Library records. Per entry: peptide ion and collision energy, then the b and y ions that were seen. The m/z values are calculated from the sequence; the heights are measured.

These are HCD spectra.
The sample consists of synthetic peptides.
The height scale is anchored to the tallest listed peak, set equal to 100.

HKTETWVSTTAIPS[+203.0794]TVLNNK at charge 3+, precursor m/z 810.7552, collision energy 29
- 261.156 | 13 y2
- 266.161 | 32 b2
- 367.209 | 5 b3
- 375.199 | 15 y3
- 441.727 | 5 b7^2
- 488.283 | 30 y4
- 496.251 | 12 b4
- 586.291 | 5 b10^2
- 587.351 | 6 y5
- 597.299 | 13 b5
- 621.809 | 23 b11^2
- 678.351 | 14 b12^2
- 688.399 | 4 y6
- 731.393 | 4 y12^2
- 783.378 | 22 b6
- 882.447 | 49 b7
- 969.479 | 10 b8
- 1070.526 | 11 b9
- 1242.611 | 23 b11
- 1259.684 | 8 y10
- 1355.695 | 100 b12

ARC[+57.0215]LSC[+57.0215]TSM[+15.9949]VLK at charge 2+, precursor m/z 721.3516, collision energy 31
- 147.113 | 100 y1
- 260.197 | 100 y2
- 359.265 | 29 y3
- 542.223 | 43 b9^2
- 588.292 | 29 b5
- 591.757 | 29 b10^2
- 748.323 | 14 b6
- 849.371 | 29 b7
- 936.403 | 29 b8
- 1083.438 | 57 b9
- 1182.506 | 86 b10
- 1295.590 | 57 b11

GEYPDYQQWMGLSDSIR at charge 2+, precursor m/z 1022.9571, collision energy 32
- 175.119 | 20 y1
- 187.071 | 14 b2
- 288.203 | 5 y2
- 350.135 | 12 b3
- 375.235 | 49 y3
- 447.187 | 2 b4
- 490.262 | 11 y4
- 562.214 | 7 b5
- 577.294 | 47 y5
- 690.378 | 14 y6
- 725.278 | 7 b6
- 747.400 | 99 y7
- 848.393 | 38 y14^2
- 853.336 | 5 b7
- 878.440 | 91 y8
- 929.925 | 15 y15^2
- 981.395 | 4 b8
- 1064.519 | 100 y9
- 1167.474 | 3 b9
- 1192.578 | 75 y10
- 1320.636 | 45 y11
- 1483.700 | 23 y12
- 1598.727 | 16 y13
- 1695.780 | 31 y14